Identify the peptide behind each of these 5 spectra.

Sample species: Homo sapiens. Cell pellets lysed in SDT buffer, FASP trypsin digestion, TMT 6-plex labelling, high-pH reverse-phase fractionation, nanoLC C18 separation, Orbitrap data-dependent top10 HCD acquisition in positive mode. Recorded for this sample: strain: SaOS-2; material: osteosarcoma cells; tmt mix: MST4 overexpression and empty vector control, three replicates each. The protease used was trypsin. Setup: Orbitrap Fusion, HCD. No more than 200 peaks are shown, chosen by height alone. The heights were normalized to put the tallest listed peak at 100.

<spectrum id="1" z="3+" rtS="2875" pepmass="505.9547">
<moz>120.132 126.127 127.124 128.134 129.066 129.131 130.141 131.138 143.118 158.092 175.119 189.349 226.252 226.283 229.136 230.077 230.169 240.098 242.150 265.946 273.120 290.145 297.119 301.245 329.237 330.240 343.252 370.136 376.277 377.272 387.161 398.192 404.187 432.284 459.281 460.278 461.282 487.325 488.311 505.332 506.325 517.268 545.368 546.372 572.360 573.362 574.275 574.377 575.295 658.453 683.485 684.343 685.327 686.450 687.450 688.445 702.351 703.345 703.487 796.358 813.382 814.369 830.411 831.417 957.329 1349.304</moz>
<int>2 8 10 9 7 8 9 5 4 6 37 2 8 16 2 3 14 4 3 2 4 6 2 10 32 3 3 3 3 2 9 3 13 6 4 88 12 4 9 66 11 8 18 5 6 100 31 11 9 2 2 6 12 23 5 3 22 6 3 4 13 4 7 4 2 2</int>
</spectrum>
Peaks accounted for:
126.127 reporter
127.124 reporter
128.134 reporter
129.131 reporter
130.141 reporter
131.138 reporter
158.092 y1-NH3
175.119 y1
230.077 int. ND
230.169 whole tag
242.150 int. LQ
273.120 y2-NH3
290.145 y2
301.245 a1
329.237 b1
330.240 b1 13C
387.161 y3-NH3
404.187 y3
432.284 a2
460.278 b2
461.282 b2 13C
517.268 y4
545.368 a3
546.372 a3 13C
573.362 b3
658.453 a4
684.343 y6-H2O
685.327 y6-NH3
686.450 b4
687.450 b4 13C
702.351 y6
813.382 y7-NH3
830.411 y7
831.417 y7 13C
Putative peptide: (tmt)-VMLLQQGLNDR (confidence 0.99)

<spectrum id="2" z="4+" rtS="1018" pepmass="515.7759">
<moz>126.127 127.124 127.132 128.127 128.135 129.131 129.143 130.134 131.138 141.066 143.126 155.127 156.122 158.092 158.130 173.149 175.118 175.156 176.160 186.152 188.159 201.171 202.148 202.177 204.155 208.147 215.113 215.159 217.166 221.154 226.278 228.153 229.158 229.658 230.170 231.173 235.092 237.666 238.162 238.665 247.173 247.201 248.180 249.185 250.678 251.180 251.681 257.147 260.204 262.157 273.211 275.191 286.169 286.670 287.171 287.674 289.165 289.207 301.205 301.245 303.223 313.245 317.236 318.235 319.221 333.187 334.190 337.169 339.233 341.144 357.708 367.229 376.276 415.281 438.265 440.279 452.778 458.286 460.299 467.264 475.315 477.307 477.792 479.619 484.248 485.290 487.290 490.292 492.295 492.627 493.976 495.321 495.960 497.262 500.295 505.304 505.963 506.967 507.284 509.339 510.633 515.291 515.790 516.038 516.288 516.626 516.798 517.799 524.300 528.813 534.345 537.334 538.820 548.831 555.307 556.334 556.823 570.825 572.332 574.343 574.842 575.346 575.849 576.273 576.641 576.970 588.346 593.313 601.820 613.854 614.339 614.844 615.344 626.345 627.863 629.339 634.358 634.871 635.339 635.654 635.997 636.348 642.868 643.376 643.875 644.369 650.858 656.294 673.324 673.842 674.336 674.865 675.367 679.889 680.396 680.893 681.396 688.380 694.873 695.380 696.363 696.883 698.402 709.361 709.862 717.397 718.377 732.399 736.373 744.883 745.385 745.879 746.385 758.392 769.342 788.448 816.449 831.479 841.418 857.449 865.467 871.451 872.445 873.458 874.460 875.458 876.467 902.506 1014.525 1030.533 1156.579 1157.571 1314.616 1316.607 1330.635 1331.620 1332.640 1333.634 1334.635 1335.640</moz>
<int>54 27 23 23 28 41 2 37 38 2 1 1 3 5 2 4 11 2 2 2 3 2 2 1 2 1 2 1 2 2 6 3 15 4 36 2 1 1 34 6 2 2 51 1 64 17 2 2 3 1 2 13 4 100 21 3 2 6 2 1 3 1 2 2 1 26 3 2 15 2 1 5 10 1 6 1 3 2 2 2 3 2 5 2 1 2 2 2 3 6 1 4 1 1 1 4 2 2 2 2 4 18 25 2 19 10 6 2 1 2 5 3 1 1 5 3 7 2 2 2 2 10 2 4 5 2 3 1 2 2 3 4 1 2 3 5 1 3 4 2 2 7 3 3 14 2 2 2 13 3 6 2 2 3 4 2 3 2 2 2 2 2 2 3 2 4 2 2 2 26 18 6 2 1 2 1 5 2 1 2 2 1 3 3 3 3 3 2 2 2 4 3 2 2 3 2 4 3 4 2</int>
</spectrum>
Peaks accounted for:
126.127 reporter
127.124 reporter
127.132 reporter
128.127 reporter
128.135 reporter
129.131 reporter
129.143 reporter
130.134 reporter
131.138 reporter
158.092 y1-NH3
175.118 y1
215.113 y2-NH3
229.158 b2++
229.658 b2++ 13C
230.170 whole tag
231.173 whole tag 13C
273.211 a1
286.670 b3++
287.171 b3++ 13C
287.674 b3++ 13C2
301.205 b1
333.187 y3
334.190 y3 13C
337.169 y7++
341.144 int. PGAD
357.708 b5++
440.279 b2-NH3
507.284 y8-NH3++
555.307 b3-NH3
572.332 b3
576.273 y6
576.641 b14+++
593.313 y10-NH3++
601.820 y10++
626.345 b4-NH3
629.339 b16+++
643.376 b4
656.294 y7-NH3
673.324 y7
673.842 y12++
709.361 y13++
709.862 y13++ 13C
736.373 y14-NH3++
744.883 y14++
745.385 y14++ 13C
871.451 y16-H2O++
Putative peptide: (tmt)-ARDAAGSGDK(tmt)PGADTGR (confidence 0.99)

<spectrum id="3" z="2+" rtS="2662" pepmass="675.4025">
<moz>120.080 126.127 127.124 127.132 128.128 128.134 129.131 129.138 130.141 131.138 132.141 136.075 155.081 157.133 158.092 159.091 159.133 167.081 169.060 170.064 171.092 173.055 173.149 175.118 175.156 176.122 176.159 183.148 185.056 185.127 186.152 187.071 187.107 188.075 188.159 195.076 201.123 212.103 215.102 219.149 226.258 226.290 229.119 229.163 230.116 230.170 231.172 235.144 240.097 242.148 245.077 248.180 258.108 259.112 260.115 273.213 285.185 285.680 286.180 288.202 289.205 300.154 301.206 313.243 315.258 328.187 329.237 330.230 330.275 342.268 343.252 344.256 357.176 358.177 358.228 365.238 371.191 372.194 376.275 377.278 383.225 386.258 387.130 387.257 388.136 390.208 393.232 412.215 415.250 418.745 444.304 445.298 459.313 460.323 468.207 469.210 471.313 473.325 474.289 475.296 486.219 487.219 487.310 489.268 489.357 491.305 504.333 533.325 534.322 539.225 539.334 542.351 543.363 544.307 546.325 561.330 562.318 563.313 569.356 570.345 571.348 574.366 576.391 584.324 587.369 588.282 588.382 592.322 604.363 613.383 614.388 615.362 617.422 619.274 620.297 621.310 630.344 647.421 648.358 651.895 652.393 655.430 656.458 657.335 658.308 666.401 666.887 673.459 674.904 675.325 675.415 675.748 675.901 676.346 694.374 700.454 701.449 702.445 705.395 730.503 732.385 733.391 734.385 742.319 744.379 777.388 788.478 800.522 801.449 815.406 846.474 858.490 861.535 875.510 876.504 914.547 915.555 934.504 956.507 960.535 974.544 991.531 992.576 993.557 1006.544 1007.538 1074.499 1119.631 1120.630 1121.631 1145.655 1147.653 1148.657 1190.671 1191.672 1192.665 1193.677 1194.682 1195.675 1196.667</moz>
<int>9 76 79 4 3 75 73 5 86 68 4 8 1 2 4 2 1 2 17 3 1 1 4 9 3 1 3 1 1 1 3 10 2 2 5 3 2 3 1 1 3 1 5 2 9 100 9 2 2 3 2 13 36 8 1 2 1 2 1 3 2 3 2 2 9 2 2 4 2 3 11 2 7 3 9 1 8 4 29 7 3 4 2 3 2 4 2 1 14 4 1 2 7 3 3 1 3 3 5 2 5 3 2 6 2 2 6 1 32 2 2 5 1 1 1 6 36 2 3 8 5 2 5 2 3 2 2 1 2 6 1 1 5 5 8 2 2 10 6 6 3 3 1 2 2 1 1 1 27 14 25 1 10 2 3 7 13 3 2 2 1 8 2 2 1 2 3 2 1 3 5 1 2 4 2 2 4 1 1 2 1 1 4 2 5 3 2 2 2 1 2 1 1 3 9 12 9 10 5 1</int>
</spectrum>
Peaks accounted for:
126.127 reporter
127.124 reporter
127.132 reporter
128.128 reporter
128.134 reporter
129.131 reporter
129.138 reporter
130.141 reporter
131.138 reporter
132.141 reporter 13C
230.170 whole tag
231.172 whole tag 13C
330.230 a1
358.228 b1
376.275 y1
377.278 y1 13C
487.310 y2-NH3
489.268 b2
504.333 y2
617.422 y3
666.401 prec-H2O++
666.887 prec-NH3++
705.395 a4
730.503 y4
733.391 b4
846.474 b5
861.535 y5
992.576 y6
Putative peptide: (tmt)-QMMLIQK(tmt) (confidence 0.90)

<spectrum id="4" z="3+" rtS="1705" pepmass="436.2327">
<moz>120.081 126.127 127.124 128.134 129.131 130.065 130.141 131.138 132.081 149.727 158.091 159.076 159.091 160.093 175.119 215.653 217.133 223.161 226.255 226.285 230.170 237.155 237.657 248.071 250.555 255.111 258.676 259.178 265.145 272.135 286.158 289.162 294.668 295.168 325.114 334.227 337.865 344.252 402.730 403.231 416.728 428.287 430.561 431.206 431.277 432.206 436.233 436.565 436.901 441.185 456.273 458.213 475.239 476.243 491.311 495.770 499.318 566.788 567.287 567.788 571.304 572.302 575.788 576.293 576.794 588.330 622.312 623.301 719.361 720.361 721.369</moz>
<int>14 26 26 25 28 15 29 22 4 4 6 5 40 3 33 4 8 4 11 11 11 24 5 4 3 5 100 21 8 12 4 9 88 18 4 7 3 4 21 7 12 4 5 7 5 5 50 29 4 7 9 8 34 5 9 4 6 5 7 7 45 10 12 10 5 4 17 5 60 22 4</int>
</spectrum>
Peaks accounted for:
120.081 imm. F
126.127 reporter
127.124 reporter
128.134 reporter
129.131 reporter
130.141 reporter
131.138 reporter
158.091 y1-NH3
159.091 imm. W
160.093 imm. W 13C
175.119 y1
230.170 whole tag
237.155 b2++
237.657 b2++ 13C
272.135 y2-NH3
286.158 b3-NH3++
289.162 y2
294.668 b3++
295.168 b3++ 13C
416.728 b5++
430.561 prec-NH3+++
431.206 int. PFW
436.233 prec+++
436.565 prec+++ 13C
436.901 prec+++ 13C2
456.273 b2-NH3
458.213 y3-NH3
475.239 y3
476.243 y3 13C
566.788 b7++
567.287 b7++ 13C
567.788 b7++ 13C2
571.304 b3-NH3
572.302 b3-NH3 13C
588.330 b3
622.312 y4
719.361 y5
720.361 y5 13C
721.369 y5 13C2
Putative peptide: (tmt)-SRDPFWNR (confidence 0.99)

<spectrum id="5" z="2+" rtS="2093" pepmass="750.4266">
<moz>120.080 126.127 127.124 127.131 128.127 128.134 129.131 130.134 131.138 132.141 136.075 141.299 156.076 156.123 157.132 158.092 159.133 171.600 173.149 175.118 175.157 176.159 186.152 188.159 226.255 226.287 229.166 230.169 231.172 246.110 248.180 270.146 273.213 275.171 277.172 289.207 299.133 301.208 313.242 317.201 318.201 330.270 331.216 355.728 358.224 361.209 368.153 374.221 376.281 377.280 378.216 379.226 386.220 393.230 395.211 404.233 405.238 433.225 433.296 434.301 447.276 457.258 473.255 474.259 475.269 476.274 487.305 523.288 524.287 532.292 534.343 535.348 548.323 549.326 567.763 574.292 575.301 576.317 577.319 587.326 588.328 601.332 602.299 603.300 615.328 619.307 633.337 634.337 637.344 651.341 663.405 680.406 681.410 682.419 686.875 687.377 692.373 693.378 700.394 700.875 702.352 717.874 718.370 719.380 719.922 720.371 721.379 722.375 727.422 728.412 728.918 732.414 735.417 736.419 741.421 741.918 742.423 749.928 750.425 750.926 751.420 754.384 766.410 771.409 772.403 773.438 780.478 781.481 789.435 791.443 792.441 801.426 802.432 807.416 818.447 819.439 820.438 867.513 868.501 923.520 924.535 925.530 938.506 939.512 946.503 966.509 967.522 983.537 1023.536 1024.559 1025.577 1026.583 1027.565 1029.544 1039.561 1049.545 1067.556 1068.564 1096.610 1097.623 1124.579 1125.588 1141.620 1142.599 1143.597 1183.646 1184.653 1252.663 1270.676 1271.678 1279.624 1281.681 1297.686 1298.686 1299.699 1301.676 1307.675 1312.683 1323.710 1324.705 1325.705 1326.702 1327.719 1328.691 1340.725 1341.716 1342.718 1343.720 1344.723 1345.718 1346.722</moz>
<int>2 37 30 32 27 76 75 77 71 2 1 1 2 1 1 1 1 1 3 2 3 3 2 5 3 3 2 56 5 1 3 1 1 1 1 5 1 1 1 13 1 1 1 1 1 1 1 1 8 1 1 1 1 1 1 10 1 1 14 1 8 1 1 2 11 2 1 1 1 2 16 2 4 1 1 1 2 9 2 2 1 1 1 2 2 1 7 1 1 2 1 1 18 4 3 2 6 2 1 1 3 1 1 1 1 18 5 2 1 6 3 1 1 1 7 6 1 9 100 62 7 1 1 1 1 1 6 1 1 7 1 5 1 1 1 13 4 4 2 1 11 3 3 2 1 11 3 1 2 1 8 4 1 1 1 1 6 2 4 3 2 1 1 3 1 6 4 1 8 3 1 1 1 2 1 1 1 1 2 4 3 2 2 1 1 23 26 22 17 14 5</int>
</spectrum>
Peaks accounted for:
120.080 imm. F
126.127 reporter
127.124 reporter
127.131 reporter
128.127 reporter
128.134 reporter
129.131 reporter
130.134 reporter
131.138 reporter
132.141 reporter 13C
230.169 whole tag
231.172 whole tag 13C
289.207 a1
317.201 b1
386.220 b2-H2O
404.233 b2
405.238 b2 13C
433.296 y2
434.301 y2 13C
447.276 a3
457.258 b3-H2O
475.269 b3
476.274 b3 13C
534.343 y3
535.348 y3 13C
548.323 a4
549.326 a4 13C
576.317 b4
577.319 b4 13C
615.328 b5-H2O
633.337 b5
634.337 b5 13C
663.405 y4-H2O
681.410 y4
682.419 y4 13C
692.373 a6
693.378 a6 13C
702.352 b6-H2O
720.371 b6
721.379 b6 13C
741.421 prec-H2O++
741.918 prec-H2O++ 13C
742.423 prec-H2O++ 13C2
750.425 prec++
750.926 prec++ 13C
780.478 y5
781.481 y5 13C
791.443 a7
792.441 a7 13C
801.426 b7-H2O
802.432 b7-H2O 13C
819.439 b7
820.438 b7 13C
867.513 y6
924.535 y7
938.506 a8
939.512 a8 13C
966.509 b8
1025.577 y8
1026.583 y8 13C
1039.561 a9
1049.545 b9-H2O
1067.556 b9
1068.564 b9 13C
1096.610 y9
1097.623 y9 13C
1124.579 b10
1125.588 b10 13C
1183.646 y10
1184.653 y10 13C
Putative peptide: (tmt)-SSATGSVFTGK(tmt) (confidence 0.99)